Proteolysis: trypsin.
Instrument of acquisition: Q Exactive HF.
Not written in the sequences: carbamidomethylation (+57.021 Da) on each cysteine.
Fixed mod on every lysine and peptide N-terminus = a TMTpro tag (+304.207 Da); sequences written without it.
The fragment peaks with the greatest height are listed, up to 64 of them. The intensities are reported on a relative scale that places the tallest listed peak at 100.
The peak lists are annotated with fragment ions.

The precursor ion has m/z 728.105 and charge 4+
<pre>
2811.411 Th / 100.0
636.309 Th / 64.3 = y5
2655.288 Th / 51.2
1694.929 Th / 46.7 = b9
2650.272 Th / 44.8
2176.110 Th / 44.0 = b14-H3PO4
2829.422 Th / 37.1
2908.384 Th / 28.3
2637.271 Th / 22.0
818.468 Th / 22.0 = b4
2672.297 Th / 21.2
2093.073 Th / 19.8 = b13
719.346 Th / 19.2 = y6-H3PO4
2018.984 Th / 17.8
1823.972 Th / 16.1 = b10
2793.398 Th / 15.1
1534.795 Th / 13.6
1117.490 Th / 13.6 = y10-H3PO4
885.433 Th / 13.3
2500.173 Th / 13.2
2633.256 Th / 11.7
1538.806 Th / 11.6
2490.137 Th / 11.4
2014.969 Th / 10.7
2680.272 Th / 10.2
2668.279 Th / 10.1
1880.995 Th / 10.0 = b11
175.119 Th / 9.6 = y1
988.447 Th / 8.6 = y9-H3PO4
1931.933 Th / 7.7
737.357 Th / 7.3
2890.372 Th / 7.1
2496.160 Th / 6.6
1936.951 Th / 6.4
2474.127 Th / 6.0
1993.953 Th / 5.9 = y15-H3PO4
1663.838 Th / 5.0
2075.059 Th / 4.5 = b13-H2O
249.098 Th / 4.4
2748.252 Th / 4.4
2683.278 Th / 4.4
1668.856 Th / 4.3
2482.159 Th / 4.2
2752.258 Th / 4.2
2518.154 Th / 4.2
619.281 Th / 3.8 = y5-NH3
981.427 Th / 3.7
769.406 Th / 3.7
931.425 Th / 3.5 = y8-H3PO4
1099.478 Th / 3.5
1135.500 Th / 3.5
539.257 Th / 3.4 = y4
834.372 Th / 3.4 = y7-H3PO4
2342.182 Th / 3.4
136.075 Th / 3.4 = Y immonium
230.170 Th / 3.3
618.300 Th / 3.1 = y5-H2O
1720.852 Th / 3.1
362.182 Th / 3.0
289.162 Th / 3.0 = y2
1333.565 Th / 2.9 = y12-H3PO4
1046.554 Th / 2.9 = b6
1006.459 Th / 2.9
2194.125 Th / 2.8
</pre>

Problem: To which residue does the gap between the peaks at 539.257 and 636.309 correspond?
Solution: Delta = 97.052; match: proline (P) (residue mass 97.053).

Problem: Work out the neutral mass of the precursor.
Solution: 2908.391 Da, calculated as (m/z − 1.00728) × 4.

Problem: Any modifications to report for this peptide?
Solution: Yep: phosphorylation on T14.

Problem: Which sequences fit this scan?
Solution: LREDNNKTDEGPDT[+79.9663]PSYNR
Posterior probability: 99%

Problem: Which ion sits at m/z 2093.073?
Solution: The peak at m/z 2093.073 is assigned to b13, which represents the first 13 residues (LREDNNKTDEGPD), charge 1+.